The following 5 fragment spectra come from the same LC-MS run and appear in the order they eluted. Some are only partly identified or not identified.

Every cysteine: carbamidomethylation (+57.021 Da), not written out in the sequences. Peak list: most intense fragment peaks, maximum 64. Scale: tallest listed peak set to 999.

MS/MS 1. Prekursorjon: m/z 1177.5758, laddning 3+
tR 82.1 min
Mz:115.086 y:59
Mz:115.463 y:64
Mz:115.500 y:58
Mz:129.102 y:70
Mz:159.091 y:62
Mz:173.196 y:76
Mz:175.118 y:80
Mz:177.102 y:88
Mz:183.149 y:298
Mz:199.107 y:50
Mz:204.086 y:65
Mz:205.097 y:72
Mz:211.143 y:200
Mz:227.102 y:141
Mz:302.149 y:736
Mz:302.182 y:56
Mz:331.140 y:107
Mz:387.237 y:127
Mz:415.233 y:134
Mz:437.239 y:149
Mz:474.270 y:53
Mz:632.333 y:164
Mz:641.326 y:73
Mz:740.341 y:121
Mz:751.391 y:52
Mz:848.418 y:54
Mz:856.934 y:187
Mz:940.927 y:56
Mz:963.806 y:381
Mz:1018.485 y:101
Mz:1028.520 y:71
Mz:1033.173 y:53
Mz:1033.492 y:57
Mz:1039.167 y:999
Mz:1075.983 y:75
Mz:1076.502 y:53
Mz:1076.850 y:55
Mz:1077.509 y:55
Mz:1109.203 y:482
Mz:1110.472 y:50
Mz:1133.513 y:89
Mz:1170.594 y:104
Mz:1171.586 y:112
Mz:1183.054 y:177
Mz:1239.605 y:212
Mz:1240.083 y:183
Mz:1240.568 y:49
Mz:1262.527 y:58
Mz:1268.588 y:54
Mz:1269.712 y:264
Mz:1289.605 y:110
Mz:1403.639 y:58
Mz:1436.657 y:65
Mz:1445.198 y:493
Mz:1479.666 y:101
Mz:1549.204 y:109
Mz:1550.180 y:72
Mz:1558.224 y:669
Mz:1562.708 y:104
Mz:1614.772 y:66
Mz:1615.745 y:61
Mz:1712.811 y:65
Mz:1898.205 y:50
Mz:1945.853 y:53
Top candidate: GFPLPEPSQVIVDDAHDSRPSDAAPALDASGAGAAK via the M+1 peak
Posterior probability: 0.90
Bonds covered: 13 of 35
Matched peaks:
Mz:115.086 y:59 ann:?
Mz:115.463 y:64 ann:?
Mz:115.500 y:58 ann:?
Mz:129.102 y:70 ann:y1-H2O
Mz:159.091 y:62 ann:?
Mz:173.196 y:76 ann:?
Mz:175.118 y:80 ann:?
Mz:177.102 y:88 ann:a2
Mz:183.149 y:298 ann:int PL-CO
Mz:199.107 y:50 ann:int PE-CO
Mz:204.086 y:65 ann:?
Mz:205.097 y:72 ann:b2
Mz:211.143 y:200 ann:int PL
Mz:227.102 y:141 ann:int PE
Mz:302.149 y:736 ann:b3
Mz:302.182 y:56 ann:?
Mz:331.140 y:107 ann:?
Mz:387.237 y:127 ann:a4
Mz:415.233 y:134 ann:b4
Mz:437.239 y:149 ann:int PLPE
Mz:474.270 y:53 ann:y6
Mz:632.333 y:164 ann:y8
Mz:641.326 y:73 ann:b6
Mz:740.341 y:121 ann:?
Mz:751.391 y:52 ann:?
Mz:848.418 y:54 ann:y19-NH3++
Mz:856.934 y:187 ann:y19++
Mz:940.927 y:56 ann:?
Mz:963.806 y:381 ann:?
Mz:1018.485 y:101 ann:y22++
Mz:1028.520 y:71 ann:y12
Mz:1033.173 y:53 ann:?
Mz:1033.492 y:57 ann:?
Mz:1039.167 y:999 ann:?
Mz:1075.983 y:75 ann:?
Mz:1076.502 y:53 ann:?
Mz:1076.850 y:55 ann:?
Mz:1077.509 y:55 ann:?
Mz:1109.203 y:482 ann:y34+++
Mz:1110.472 y:50 ann:?
Mz:1133.513 y:89 ann:y24++
Mz:1170.594 y:104 ann:y14
Mz:1171.586 y:112 ann:precursor-NH3+++
Mz:1183.054 y:177 ann:y25++
Mz:1239.605 y:212 ann:y26++
Mz:1240.083 y:183 ann:?
Mz:1240.568 y:49 ann:?
Mz:1262.527 y:58 ann:?
Mz:1268.588 y:54 ann:y15-NH3
Mz:1269.712 y:264 ann:?
Mz:1289.605 y:110 ann:?
Mz:1403.639 y:58 ann:?
Mz:1436.657 y:65 ann:?
Mz:1445.198 y:493 ann:y30++
Mz:1479.666 y:101 ann:?
Mz:1549.204 y:109 ann:?
Mz:1550.180 y:72 ann:?
Mz:1558.224 y:669 ann:y32++
Mz:1562.708 y:104 ann:?
Mz:1614.772 y:66 ann:y33++
Mz:1615.745 y:61 ann:?
Mz:1712.811 y:65 ann:?
Mz:1898.205 y:50 ann:?
Mz:1945.853 y:53 ann:?

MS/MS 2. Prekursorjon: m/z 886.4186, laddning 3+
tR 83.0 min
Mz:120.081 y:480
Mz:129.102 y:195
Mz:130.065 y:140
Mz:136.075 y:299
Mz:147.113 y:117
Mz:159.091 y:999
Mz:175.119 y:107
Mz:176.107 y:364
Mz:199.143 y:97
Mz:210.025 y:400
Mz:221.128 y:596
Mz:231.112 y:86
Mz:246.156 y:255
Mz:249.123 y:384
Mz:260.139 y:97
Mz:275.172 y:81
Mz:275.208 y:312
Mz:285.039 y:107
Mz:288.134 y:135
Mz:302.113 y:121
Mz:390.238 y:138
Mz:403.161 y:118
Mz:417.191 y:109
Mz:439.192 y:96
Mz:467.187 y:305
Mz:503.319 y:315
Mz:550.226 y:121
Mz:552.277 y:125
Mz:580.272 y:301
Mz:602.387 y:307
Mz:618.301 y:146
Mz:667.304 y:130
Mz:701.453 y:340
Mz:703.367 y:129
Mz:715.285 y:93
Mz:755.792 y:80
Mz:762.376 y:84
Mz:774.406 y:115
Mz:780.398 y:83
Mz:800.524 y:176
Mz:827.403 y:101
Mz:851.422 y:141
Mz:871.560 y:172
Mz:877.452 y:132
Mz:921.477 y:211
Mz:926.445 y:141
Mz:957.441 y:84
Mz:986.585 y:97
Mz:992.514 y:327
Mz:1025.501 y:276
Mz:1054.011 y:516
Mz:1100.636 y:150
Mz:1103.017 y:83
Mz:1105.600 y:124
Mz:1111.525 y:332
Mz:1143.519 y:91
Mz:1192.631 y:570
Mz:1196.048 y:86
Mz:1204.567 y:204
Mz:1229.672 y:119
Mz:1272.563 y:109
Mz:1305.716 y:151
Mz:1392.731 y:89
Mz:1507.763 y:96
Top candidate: FTWDGPTSQEDYENDAVVVLDKK via the M+1 peak
Posterior probability: 0.99
Bonds covered: 18 of 22
Matched peaks:
Mz:120.081 y:480 ann:F immonium
Mz:129.102 y:195 ann:y1-H2O
Mz:130.065 y:140 ann:?
Mz:136.075 y:299 ann:Y immonium
Mz:147.113 y:117 ann:y1
Mz:159.091 y:999 ann:W immonium
Mz:175.119 y:107 ann:?
Mz:176.107 y:364 ann:?
Mz:199.143 y:97 ann:int VV
Mz:210.025 y:400 ann:?
Mz:221.128 y:596 ann:a2
Mz:231.112 y:86 ann:b2-H2O
Mz:246.156 y:255 ann:?
Mz:249.123 y:384 ann:b2
Mz:260.139 y:97 ann:int TW-CO
Mz:275.172 y:81 ann:?
Mz:275.208 y:312 ann:y2
Mz:285.039 y:107 ann:?
Mz:288.134 y:135 ann:int TW
Mz:302.113 y:121 ann:int WD
Mz:390.238 y:138 ann:y3
Mz:403.161 y:118 ann:int TWD
Mz:417.191 y:109 ann:b3-H2O
Mz:439.192 y:96 ann:?
Mz:467.187 y:305 ann:?
Mz:503.319 y:315 ann:y4
Mz:550.226 y:121 ann:b4
Mz:552.277 y:125 ann:?
Mz:580.272 y:301 ann:?
Mz:602.387 y:307 ann:y5
Mz:618.301 y:146 ann:?
Mz:667.304 y:130 ann:?
Mz:701.453 y:340 ann:y6
Mz:703.367 y:129 ann:?
Mz:715.285 y:93 ann:?
Mz:755.792 y:80 ann:?
Mz:762.376 y:84 ann:?
Mz:774.406 y:115 ann:?
Mz:780.398 y:83 ann:?
Mz:800.524 y:176 ann:y7
Mz:827.403 y:101 ann:?
Mz:851.422 y:141 ann:?
Mz:871.560 y:172 ann:y8
Mz:877.452 y:132 ann:?
Mz:921.477 y:211 ann:?
Mz:926.445 y:141 ann:y16++
Mz:957.441 y:84 ann:?
Mz:986.585 y:97 ann:y9
Mz:992.514 y:327 ann:?
Mz:1025.501 y:276 ann:y18++
Mz:1054.011 y:516 ann:y19++
Mz:1100.636 y:150 ann:y10
Mz:1103.017 y:83 ann:y20-NH3++
Mz:1105.600 y:124 ann:?
Mz:1111.525 y:332 ann:y20++
Mz:1143.519 y:91 ann:?
Mz:1192.631 y:570 ann:?
Mz:1196.048 y:86 ann:y21-NH3++
Mz:1204.567 y:204 ann:y21++
Mz:1229.672 y:119 ann:y11
Mz:1272.563 y:109 ann:?
Mz:1305.716 y:151 ann:?
Mz:1392.731 y:89 ann:y12
Mz:1507.763 y:96 ann:y13

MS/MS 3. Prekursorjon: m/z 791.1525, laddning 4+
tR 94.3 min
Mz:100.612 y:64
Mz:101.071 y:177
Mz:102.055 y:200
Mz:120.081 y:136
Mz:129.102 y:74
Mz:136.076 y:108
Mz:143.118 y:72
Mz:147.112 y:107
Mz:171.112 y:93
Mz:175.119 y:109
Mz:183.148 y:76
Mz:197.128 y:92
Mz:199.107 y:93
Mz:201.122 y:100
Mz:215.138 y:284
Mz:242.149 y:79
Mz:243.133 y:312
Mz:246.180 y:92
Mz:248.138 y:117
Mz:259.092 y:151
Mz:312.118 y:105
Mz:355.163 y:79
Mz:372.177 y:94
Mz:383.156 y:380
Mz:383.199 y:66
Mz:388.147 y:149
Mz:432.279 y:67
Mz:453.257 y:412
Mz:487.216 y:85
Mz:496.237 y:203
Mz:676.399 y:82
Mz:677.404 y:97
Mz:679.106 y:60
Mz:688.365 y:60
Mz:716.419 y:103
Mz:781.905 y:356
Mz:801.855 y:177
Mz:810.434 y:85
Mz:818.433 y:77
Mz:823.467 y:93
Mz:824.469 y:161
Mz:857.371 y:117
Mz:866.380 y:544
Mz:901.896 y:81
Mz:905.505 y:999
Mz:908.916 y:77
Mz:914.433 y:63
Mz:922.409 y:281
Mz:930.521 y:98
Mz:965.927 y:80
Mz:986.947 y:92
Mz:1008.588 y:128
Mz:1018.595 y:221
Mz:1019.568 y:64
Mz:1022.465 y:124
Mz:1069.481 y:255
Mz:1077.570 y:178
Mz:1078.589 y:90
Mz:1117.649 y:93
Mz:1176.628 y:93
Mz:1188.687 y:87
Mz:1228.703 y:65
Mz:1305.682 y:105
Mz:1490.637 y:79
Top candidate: IEEESEGLRELSDDELQAVLPTAAYALAK via the M+1 peak
Posterior probability: 0.90
Bonds covered: 9 of 28
Matched peaks:
Mz:100.612 y:64 ann:?
Mz:101.071 y:177 ann:Q immonium
Mz:102.055 y:200 ann:E immonium
Mz:120.081 y:136 ann:?
Mz:129.102 y:74 ann:y1-H2O
Mz:136.076 y:108 ann:Y immonium
Mz:143.118 y:72 ann:int GL-CO
Mz:147.112 y:107 ann:y1
Mz:171.112 y:93 ann:int GL
Mz:175.119 y:109 ann:?
Mz:183.148 y:76 ann:?
Mz:197.128 y:92 ann:?
Mz:199.107 y:93 ann:int PT
Mz:201.122 y:100 ann:y2-NH3
Mz:215.138 y:284 ann:a2
Mz:242.149 y:79 ann:int LQ
Mz:243.133 y:312 ann:b2
Mz:246.180 y:92 ann:?
Mz:248.138 y:117 ann:?
Mz:259.092 y:151 ann:int EE
Mz:312.118 y:105 ann:?
Mz:355.163 y:79 ann:?
Mz:372.177 y:94 ann:b3
Mz:383.156 y:380 ann:?
Mz:383.199 y:66 ann:?
Mz:388.147 y:149 ann:?
Mz:432.279 y:67 ann:?
Mz:453.257 y:412 ann:y9++
Mz:487.216 y:85 ann:?
Mz:496.237 y:203 ann:?
Mz:676.399 y:82 ann:?
Mz:677.404 y:97 ann:?
Mz:679.106 y:60 ann:?
Mz:688.365 y:60 ann:?
Mz:716.419 y:103 ann:?
Mz:781.905 y:356 ann:?
Mz:801.855 y:177 ann:b14++
Mz:810.434 y:85 ann:?
Mz:818.433 y:77 ann:?
Mz:823.467 y:93 ann:?
Mz:824.469 y:161 ann:?
Mz:857.371 y:117 ann:b15-H2O++
Mz:866.380 y:544 ann:b15++
Mz:901.896 y:81 ann:?
Mz:905.505 y:999 ann:y9
Mz:908.916 y:77 ann:?
Mz:914.433 y:63 ann:?
Mz:922.409 y:281 ann:?
Mz:930.521 y:98 ann:?
Mz:965.927 y:80 ann:?
Mz:986.947 y:92 ann:b17++
Mz:1008.588 y:128 ann:?
Mz:1018.595 y:221 ann:y10
Mz:1019.568 y:64 ann:?
Mz:1022.465 y:124 ann:b18++
Mz:1069.481 y:255 ann:?
Mz:1077.570 y:178 ann:?
Mz:1078.589 y:90 ann:?
Mz:1117.649 y:93 ann:y11
Mz:1176.628 y:93 ann:?
Mz:1188.687 y:87 ann:y12
Mz:1228.703 y:65 ann:?
Mz:1305.682 y:105 ann:?
Mz:1490.637 y:79 ann:?

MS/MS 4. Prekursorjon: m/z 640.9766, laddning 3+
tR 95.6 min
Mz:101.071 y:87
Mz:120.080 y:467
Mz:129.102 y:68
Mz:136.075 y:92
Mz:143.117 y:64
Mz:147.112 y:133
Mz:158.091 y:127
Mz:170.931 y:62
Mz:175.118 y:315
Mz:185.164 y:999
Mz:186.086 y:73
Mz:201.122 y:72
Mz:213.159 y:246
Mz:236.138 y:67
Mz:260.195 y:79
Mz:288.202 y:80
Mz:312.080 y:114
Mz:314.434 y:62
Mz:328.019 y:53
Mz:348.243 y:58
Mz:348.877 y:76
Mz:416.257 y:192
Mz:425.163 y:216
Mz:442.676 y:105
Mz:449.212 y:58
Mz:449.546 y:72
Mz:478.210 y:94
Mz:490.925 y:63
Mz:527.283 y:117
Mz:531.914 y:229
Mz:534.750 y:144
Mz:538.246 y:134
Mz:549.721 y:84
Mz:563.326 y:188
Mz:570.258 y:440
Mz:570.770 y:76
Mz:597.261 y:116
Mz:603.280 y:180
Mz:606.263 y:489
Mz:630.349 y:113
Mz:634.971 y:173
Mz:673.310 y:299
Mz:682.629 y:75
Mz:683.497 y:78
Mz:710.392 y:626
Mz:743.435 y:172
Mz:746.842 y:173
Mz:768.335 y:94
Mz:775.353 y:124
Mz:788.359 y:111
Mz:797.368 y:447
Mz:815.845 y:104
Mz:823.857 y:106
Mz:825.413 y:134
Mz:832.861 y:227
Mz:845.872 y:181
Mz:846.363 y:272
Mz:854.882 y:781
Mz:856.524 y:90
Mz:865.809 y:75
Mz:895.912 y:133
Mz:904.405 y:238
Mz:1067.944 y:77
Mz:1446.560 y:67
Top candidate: no confident match

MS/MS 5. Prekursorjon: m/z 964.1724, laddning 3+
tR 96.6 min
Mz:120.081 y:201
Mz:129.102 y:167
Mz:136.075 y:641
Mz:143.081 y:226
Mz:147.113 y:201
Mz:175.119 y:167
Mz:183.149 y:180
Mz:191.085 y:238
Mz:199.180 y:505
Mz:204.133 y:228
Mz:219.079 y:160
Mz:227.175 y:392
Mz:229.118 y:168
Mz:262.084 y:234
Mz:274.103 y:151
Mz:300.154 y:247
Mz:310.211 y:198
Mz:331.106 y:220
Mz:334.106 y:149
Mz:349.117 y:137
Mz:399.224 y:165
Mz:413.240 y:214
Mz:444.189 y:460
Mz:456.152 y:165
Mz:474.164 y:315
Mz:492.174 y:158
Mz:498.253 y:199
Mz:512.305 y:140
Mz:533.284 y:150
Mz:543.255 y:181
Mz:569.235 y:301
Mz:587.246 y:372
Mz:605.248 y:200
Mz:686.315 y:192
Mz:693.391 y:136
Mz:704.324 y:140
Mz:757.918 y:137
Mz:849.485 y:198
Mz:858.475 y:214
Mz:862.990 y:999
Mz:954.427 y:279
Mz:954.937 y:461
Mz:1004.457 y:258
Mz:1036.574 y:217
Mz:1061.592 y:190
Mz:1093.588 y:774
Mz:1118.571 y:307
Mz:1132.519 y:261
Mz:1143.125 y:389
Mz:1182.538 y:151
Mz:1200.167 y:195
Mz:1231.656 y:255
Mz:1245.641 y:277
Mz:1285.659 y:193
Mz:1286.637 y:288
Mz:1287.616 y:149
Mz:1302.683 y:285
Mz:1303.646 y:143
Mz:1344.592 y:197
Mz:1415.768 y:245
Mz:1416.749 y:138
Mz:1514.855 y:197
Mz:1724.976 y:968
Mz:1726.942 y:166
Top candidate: SMDGTLVNM[Oxidation]SIPIVLAIDDVQKESIGK via the M+1 peak
Posterior probability: 0.99
Bonds covered: 15 of 26
Organism: Marchantia polymorpha
Matched peaks:
Mz:120.081 y:201 ann:?
Mz:129.102 y:167 ann:y1-H2O
Mz:136.075 y:641 ann:?
Mz:143.081 y:226 ann:?
Mz:147.113 y:201 ann:y1
Mz:175.119 y:167 ann:?
Mz:183.149 y:180 ann:?
Mz:191.085 y:238 ann:a2
Mz:199.180 y:505 ann:?
Mz:204.133 y:228 ann:y2
Mz:219.079 y:160 ann:b2
Mz:227.175 y:392 ann:?
Mz:229.118 y:168 ann:int ID
Mz:262.084 y:234 ann:int NM[Oxidation]
Mz:274.103 y:151 ann:int DGT
Mz:300.154 y:247 ann:int AID
Mz:310.211 y:198 ann:int PIV
Mz:331.106 y:220 ann:int NM[Oxidation]S-H2O
Mz:334.106 y:149 ann:b3
Mz:349.117 y:137 ann:int NM[Oxidation]S
Mz:399.224 y:165 ann:?
Mz:413.240 y:214 ann:int LAID
Mz:444.189 y:460 ann:?
Mz:456.152 y:165 ann:?
Mz:474.164 y:315 ann:b5-H2O
Mz:492.174 y:158 ann:b5
Mz:498.253 y:199 ann:?
Mz:512.305 y:140 ann:?
Mz:533.284 y:150 ann:y5
Mz:543.255 y:181 ann:?
Mz:569.235 y:301 ann:?
Mz:587.246 y:372 ann:b6-H2O
Mz:605.248 y:200 ann:b6
Mz:686.315 y:192 ann:b7-H2O
Mz:693.391 y:136 ann:?
Mz:704.324 y:140 ann:b7
Mz:757.918 y:137 ann:y14++
Mz:849.485 y:198 ann:?
Mz:858.475 y:214 ann:?
Mz:862.990 y:999 ann:y16++
Mz:954.427 y:279 ann:?
Mz:954.937 y:461 ann:?
Mz:1004.457 y:258 ann:?
Mz:1036.574 y:217 ann:y19++
Mz:1061.592 y:190 ann:y20-CH4SO++
Mz:1093.588 y:774 ann:y20++
Mz:1118.571 y:307 ann:y10
Mz:1132.519 y:261 ann:?
Mz:1143.125 y:389 ann:y21++
Mz:1182.538 y:151 ann:?
Mz:1200.167 y:195 ann:?
Mz:1231.656 y:255 ann:y11
Mz:1245.641 y:277 ann:?
Mz:1285.659 y:193 ann:y12-NH3
Mz:1286.637 y:288 ann:?
Mz:1287.616 y:149 ann:?
Mz:1302.683 y:285 ann:y12
Mz:1303.646 y:143 ann:?
Mz:1344.592 y:197 ann:?
Mz:1415.768 y:245 ann:y13
Mz:1416.749 y:138 ann:?
Mz:1514.855 y:197 ann:y14
Mz:1724.976 y:968 ann:y16
Mz:1726.942 y:166 ann:?

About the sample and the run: Taxon: Marchantia polymorpha. Sample conditions: run type: fraction series; material: thallus with rhizoids; pooled conditions: Tak-1, Tak-2, Mpfer-1, Mpmri-1; extract: strong cation exchange fractionation; fraction: SCX fraction 7. Protein digestion was performed with trypsin. Instrument: Q Exactive Plus (fragmentation by HCD).